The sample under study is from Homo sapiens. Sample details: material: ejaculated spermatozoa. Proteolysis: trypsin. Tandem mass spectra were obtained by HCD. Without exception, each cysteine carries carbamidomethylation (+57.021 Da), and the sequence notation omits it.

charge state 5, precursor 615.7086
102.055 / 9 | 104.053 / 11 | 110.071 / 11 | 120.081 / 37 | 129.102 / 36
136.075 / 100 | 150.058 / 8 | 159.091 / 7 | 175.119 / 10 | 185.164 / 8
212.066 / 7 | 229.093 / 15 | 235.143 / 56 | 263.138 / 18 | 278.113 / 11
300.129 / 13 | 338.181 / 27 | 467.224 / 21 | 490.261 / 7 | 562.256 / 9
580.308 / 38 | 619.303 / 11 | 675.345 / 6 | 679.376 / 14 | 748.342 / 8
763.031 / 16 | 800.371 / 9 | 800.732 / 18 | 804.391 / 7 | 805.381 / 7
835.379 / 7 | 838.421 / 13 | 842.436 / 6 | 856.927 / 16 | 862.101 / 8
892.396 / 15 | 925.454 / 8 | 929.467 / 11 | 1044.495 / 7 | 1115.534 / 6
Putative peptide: VYNNALINWHHPEKDKADSYVLEYR 0.99
Modifications: none
Theoretical neutral mass: 3073.5046 Da
Mass error: +0.6 ppm
Intensity explained: 73%
Observed mass: 3073.507 Da
Peaks accounted for: 175.119 (y1), 338.181 (y2), 467.224 (y3), 580.308 (y4), 679.376 (y5), 842.436 (y6), 929.467 (y7), 1044.495 (y8), 1115.534 (y9), 856.927 (y14^2+), 925.454 (y15^2+), 763.031 (y18^3+), 800.732 (y19^3+), 838.421 (y20^3+), 862.101 (y21^3+), 263.138 (b2), 562.256 (b5), 675.345 (b6), 235.143 (a2), 229.093 (internal NN), 278.113 (internal YN), 300.129 (internal NNA), 102.055 (imm. E), 110.071 (imm. H), 136.075 (imm. Y), 159.091 (imm. W)